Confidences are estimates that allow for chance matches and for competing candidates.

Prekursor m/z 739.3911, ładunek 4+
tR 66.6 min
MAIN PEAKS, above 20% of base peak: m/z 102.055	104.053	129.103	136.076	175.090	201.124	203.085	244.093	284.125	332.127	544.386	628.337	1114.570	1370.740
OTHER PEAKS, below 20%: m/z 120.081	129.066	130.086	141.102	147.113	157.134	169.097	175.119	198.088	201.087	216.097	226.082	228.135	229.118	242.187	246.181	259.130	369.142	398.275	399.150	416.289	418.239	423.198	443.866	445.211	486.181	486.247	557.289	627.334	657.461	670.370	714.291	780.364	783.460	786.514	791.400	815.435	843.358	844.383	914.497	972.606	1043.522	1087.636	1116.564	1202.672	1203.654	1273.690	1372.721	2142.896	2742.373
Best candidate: MAEILKEVEALNENPADDSVEIKGLVK
Estimated confidence: 0.99
Formula: C128H216N32O45S; Error: +1.2 ppm; Cleavages seen: 17 of 26; Precursor neutral mass: 2953.535 Da
Labelled peaks: 102.055 immonium E | 104.053 immonium M | 129.103 y1-H2O | 130.086 y1-NH3 | 141.102 internal-PA-CO | 147.113 y1 | 169.097 internal-PA | 175.090 a2 | 201.087 internal-AE | 201.124 internal-EV-CO | 203.085 b2 | 216.097 internal-NE-CO | 226.082 internal-NE-H2O | 228.135 internal-LN | 229.118 internal-EV | 242.187 internal-LK | 244.093 internal-NE | 246.181 y2 | 284.125 internal-PAD | 332.127 b3 | 398.275 y4-H2O | 399.150 internal-PADD | 416.289 y4 | 445.211 b4 | 486.181 internal-PADDS | 544.386 y5 | 628.337 y12-H2O(2+) | 657.461 y6 | 786.514 y7 | 815.435 b7 | 914.497 b8 | 972.606 y9 | 1087.636 y10 | 1114.570 b10 | 1202.672 y11 | 1273.690 y12 | 1370.740 y13

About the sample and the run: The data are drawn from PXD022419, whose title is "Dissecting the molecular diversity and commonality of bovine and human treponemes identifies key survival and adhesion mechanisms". Conditions of this sample: material: cell pellet. The sample was digested using trypsin. Run on Q Exactive.